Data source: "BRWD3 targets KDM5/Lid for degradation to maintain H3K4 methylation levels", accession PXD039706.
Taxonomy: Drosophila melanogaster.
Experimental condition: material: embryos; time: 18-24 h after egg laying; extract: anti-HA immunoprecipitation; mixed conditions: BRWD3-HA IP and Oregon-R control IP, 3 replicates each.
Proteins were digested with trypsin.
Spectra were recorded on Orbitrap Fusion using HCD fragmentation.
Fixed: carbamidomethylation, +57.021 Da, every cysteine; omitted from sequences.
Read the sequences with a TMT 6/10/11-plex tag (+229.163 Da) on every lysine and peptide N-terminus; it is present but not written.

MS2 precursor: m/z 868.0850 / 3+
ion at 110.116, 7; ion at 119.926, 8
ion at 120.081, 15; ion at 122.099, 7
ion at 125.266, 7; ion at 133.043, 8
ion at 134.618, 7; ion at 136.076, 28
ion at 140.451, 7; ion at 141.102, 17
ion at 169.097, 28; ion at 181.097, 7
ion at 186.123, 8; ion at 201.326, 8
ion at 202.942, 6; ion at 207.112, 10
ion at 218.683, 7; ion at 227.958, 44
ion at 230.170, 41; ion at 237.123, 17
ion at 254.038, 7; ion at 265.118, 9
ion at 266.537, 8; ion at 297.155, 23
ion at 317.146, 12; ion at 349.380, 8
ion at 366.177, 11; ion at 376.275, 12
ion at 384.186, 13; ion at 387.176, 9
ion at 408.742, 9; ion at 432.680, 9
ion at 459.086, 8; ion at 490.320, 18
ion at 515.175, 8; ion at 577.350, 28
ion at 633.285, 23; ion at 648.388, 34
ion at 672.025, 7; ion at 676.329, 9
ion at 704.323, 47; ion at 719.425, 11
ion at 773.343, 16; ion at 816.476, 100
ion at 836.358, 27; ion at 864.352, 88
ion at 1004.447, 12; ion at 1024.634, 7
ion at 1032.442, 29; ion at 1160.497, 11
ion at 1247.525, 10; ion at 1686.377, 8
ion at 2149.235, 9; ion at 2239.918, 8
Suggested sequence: DCQACPAQSFTYQPAASNK [high]
Formula: C105[13C]8H174N28[15N]2O36S2; Theoretical neutral mass: 2601.2358 Da; Share of listed intensity explained: 71%; Bond coverage: 12 of 18; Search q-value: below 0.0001; Protein match: Uninflatable, isoform C (uif, E1JHA6); Protein positions: 1945-1963; Species: Drosophila melanogaster; Neutral mass: 2601.233 Da; Stretches of unproven order: D1-Q3, P6-A7, F10-Q13
Peak labels:
120.081 F immonium
133.043 C(cam) immonium
136.076 Y immonium
141.102 internal-PA-CO
169.097 internal-PA
230.170 tag ion
237.123 internal-TY-CO
265.118 internal-TY
297.155 internal-PAQ
376.275 y1
384.186 internal-PAQS
408.742 y6++
490.320 y2
577.350 y3
633.285 b3
648.388 y4
676.329 a4
704.323 b4
719.425 y5
816.476 y6
836.358 a5
864.352 b5
1004.447 a7
1032.442 b7
1160.497 b8
1247.525 b9